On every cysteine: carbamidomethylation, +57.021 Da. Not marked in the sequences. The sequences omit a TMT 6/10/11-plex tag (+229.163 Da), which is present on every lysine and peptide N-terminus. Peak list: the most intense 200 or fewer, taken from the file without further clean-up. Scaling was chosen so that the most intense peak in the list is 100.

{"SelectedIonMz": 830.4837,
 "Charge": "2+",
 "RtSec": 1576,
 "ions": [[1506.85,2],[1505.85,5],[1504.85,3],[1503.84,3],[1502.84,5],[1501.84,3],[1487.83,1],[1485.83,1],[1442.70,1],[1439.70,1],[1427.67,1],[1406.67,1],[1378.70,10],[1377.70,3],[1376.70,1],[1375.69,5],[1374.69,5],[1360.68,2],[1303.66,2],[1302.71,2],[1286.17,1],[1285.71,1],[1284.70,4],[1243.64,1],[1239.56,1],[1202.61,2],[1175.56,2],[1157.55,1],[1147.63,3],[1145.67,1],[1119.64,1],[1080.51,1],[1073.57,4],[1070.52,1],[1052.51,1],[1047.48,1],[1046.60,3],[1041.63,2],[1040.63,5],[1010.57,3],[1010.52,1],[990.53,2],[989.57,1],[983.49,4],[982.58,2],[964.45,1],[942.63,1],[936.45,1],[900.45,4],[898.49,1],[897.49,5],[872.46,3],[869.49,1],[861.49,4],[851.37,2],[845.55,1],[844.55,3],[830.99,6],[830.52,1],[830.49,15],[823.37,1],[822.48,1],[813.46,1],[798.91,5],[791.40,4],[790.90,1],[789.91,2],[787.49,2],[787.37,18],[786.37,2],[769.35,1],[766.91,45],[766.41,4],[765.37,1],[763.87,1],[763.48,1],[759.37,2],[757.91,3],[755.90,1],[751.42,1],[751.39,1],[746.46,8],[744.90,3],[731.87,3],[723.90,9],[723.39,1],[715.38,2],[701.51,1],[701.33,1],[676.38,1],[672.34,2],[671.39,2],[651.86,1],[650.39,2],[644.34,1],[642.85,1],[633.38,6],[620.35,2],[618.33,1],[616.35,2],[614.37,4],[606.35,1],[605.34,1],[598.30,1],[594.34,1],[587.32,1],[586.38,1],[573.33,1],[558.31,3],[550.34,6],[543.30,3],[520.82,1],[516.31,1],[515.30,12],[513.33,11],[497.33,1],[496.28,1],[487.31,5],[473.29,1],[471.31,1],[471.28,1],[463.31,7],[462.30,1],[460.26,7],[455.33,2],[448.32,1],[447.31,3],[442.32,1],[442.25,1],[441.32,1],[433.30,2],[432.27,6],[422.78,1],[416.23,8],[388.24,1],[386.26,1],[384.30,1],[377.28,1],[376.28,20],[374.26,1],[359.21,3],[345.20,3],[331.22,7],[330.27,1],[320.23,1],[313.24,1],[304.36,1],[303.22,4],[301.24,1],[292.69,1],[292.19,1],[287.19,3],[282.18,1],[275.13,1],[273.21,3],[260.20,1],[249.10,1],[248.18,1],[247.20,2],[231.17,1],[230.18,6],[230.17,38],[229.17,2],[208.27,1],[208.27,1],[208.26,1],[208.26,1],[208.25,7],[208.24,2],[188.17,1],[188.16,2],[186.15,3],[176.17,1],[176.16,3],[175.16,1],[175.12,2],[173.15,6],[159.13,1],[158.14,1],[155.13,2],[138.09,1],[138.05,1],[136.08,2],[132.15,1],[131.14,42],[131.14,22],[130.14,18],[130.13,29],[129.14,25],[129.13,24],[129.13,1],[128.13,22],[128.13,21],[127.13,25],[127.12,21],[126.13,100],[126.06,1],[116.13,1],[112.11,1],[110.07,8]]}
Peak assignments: 126.13 reporter ion, 131.14 reporter ion, 230.17 cleaved tag, 130.13 reporter ion, 129.14 reporter ion, 127.13 reporter ion, 129.13 reporter ion, 128.13 reporter ion, 131.14 reporter ion, 127.12 reporter ion, 128.13 reporter ion, 376.28 y1+, 130.14 reporter ion, 830.49 precursor++, 515.30 b3+, 513.33 y2+, 416.23 b2+, 110.07 Imm-H, 331.22 a1+, 830.99 precursor++ isotope, 487.31 a3+, 897.49 b7+, 1284.70 b10+, 614.37 b4+, 1010.57 b8+, 359.21 b1+, 1046.60 y7+, 1147.63 b9+, 671.39 b5+, 650.39 y3+, 982.58 a8+, 388.24 a2+, 132.15 reporter ion isotope, 1119.64 a9+, 231.17 cleaved tag isotope, 516.31 b3+ isotope, 1285.71 b10+ isotope, 586.38 a4+, 377.28 y1+ isotope, 989.57 y6+, 763.48 y4+, 869.49 a7+, 129.13 reporter ion, 898.49 b7+ isotope, 1145.67 y8+, 642.85 b10++
Candidate sequences:
1. EGVVGPELHHK, almost certain, 99%
Mods: only the fixed ones; Mass error: +1.1 ppm; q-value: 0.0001; Source protein: Plectin (PLEC, Q15149); Location: 2893-2903; Protein's organism: Homo sapiens; Observed mass: 1658.953 Da; Residues the ladder does not order: P6-E7

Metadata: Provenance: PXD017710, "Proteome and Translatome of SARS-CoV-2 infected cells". organism=Homo sapiens. The protease used was trypsin. Measured on Q Exactive HF (HCD).